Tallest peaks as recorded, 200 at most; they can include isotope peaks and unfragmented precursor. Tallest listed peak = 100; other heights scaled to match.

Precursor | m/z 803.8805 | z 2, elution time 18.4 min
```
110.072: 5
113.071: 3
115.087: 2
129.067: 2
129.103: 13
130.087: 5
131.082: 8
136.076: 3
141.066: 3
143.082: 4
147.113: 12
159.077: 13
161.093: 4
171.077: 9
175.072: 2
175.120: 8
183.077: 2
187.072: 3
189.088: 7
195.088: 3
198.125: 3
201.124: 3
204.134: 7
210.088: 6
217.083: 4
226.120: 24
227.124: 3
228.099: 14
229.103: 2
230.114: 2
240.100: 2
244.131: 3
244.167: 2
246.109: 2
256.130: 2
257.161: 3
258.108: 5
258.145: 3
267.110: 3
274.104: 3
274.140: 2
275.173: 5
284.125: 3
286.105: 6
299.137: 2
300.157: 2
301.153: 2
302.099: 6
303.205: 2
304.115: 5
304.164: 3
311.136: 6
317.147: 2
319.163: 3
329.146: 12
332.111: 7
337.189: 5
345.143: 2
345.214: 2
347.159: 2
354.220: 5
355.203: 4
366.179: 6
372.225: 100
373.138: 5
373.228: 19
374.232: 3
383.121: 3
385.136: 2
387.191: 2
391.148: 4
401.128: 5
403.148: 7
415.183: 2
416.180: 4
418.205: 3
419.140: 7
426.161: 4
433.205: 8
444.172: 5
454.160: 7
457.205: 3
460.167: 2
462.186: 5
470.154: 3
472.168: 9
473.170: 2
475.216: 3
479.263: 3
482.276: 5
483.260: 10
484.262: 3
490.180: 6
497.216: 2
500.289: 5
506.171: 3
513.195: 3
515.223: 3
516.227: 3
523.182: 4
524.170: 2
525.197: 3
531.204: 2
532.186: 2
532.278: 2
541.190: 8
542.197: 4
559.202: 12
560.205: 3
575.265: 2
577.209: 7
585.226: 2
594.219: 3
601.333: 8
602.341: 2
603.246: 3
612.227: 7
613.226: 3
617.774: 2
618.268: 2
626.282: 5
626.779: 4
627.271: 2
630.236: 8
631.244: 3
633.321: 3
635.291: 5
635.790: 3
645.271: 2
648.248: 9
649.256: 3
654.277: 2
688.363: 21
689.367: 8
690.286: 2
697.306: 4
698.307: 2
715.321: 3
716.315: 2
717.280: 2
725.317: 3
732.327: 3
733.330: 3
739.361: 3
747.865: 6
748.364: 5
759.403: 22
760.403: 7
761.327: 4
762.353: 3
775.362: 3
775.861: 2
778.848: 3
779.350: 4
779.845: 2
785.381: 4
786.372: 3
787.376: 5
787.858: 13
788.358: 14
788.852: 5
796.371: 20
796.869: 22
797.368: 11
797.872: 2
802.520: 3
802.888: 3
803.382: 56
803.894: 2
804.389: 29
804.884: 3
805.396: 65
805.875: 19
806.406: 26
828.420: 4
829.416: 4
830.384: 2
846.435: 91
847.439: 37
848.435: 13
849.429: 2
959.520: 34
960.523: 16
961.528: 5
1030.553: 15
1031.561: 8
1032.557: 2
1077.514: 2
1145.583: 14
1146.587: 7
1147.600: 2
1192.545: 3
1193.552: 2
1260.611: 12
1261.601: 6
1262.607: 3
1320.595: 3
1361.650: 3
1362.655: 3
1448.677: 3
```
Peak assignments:
y1-H2O	129.103
y1-NH3	130.087
a2	131.082
b2-H2O	141.066
y1	147.113
b2	159.077
int. ST-CO	161.093
int. ST-H2O	171.077
int. SS	175.072
int. DA	187.072
int. ST	189.088
int. QP-CO	198.125
int. IS	201.124
int. TD	217.083
int. QP	226.120
int. QP 13C	227.124
b3-H2O	228.099
b3-H2O 13C	229.103
int. TQ	230.114
b3	246.109
y2-H2O	257.161
y2-NH3	258.145
y2	275.173
int. STD-H2O	286.105
int. STQ-H2O	299.137
int. DAI	300.157
int. DDA	302.099
int. STD	304.115
int. STQ	317.147
a4	319.163
b4-H2O	329.146
int. TDD	332.111
b4	347.159
y3-NH3	355.203
y3	372.225
y3 13C	373.228
y3 13C2	374.232
int. DAIS	387.191
int. SSTD	391.148
int. TDDA	403.148
int. DDAI	415.183
int. STDD	419.140
b5-H2O	444.172
b5	462.186
y4-H2O	482.276
y4-NH3	483.260
y4-NH3 13C	484.262
y4	500.289
b6-H2O	559.202
b6-H2O 13C	560.205
b6	577.209
y5	601.333
y5 13C	602.341
b7-H2O	630.236
b7-H2O 13C	631.244
b7	648.248
b7 13C	649.256
y6	688.363
y6 13C	689.367
y7	759.403
y7 13C	760.403
b8	761.327
y8-H2O	828.420
y8-H2O 13C	829.416
y8	846.435
y8 13C	847.439
y8 13C2	848.435
y9	959.520
y9 13C	960.523
y9 13C2	961.528
y10	1030.553
y10 13C	1031.561
y10 13C2	1032.557
y11	1145.583
y11 13C	1146.587
y11 13C2	1147.600
y12	1260.611
y13	1361.650
y13 13C	1362.655
y14	1448.677
Leading candidate: ASSTDDAISASTQPQK (confidence 99%)
Modifications: none | Chemical formula: C64H107N19O29 | Calculated mass: 1605.7482 Da | Mass error: -1.1 ppm | Cleavages seen: 14 of 15 | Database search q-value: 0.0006

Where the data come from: Proteins were subjected to digestion with trypsin. The peptide ions were fragmented by HCD.